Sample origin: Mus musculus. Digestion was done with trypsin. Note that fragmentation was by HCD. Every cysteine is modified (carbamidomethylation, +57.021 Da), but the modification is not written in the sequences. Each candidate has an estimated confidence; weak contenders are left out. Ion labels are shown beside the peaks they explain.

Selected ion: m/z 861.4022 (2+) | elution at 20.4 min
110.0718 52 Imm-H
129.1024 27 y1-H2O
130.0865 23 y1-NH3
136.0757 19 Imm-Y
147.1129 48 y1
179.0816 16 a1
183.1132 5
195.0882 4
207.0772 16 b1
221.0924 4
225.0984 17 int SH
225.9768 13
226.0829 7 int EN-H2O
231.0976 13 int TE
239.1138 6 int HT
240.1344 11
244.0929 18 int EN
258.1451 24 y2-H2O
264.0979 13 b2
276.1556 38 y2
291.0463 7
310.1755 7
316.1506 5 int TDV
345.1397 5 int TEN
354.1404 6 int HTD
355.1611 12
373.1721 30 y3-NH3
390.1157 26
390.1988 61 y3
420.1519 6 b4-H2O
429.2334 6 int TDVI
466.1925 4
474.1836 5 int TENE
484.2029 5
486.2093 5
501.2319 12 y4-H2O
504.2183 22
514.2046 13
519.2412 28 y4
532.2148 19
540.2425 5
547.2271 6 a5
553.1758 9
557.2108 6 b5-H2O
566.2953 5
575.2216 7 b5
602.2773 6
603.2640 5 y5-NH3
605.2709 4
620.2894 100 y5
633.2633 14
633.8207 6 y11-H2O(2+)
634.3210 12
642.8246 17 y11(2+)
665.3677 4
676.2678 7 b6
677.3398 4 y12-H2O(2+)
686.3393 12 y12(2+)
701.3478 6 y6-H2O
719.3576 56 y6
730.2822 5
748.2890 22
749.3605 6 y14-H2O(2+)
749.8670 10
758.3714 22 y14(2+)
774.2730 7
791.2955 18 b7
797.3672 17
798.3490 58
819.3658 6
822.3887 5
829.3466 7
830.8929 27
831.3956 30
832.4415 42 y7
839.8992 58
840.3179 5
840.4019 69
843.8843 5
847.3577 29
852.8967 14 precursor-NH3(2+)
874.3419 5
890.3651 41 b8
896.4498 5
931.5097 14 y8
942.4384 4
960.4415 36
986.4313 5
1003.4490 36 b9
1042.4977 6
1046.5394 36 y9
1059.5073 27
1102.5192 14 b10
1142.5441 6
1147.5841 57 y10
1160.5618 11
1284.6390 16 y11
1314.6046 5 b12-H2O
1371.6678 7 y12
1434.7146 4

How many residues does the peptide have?
Number of residues: 15.

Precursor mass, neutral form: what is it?
With 1.00728 as the proton mass, (m/z − 1.00728) × 2 = 1720.790 Da.

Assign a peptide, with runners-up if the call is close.
- (carb)-YGSSHTDVIVTENEK [very likely, 85%]

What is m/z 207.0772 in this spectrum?
What appears at m/z 207.0772 is b1, namely the first residue (Y), charge 1+.

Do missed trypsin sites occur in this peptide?
No missed sites.

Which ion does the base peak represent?
The peak at m/z 620.2894 belongs to y5, i.e. the last 5 residues (TENEK), charge 1+.

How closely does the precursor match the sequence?
We calculate m/z 861.4025, so the error is -0.3 ppm.